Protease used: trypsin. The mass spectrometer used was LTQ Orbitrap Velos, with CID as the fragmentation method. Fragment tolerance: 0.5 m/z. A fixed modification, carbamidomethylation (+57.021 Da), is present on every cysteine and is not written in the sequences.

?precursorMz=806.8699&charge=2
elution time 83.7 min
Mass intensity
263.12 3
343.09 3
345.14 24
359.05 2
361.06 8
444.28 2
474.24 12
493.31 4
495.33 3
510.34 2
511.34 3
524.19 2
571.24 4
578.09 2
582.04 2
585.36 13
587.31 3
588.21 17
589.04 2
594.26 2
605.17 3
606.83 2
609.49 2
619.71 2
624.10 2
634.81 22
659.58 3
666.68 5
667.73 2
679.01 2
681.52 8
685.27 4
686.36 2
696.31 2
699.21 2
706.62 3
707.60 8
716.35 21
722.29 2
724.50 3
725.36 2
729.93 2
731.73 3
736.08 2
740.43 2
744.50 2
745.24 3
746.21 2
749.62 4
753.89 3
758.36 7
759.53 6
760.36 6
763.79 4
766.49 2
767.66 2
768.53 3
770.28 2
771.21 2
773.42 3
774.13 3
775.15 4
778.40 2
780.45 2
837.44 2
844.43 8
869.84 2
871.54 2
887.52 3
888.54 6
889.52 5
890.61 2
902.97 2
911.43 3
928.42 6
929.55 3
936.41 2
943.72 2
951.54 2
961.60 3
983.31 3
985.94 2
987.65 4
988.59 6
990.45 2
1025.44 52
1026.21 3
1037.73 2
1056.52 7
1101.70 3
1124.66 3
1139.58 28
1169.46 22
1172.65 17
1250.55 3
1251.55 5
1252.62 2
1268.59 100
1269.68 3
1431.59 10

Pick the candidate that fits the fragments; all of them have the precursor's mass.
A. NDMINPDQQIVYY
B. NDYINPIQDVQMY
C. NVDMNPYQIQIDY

A, peptide NDMINPDQQIVYY. b and y ions matched in the spectrum: 14 for A, 2 for B and 1 for C.

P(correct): 99%
Ions assigned:
y2	345.14
y8	1025.44
y9	1139.58
b3	361.06
b4	474.24
b5	588.21
b9	1056.52
b10	1169.46
b11	1268.59
b12	1431.59
b3-H2O	343.09
b5-NH3	571.24
b11-H2O	1250.55
b11-NH3	1251.55
b5 iso1	589.04
b11 iso1	1269.68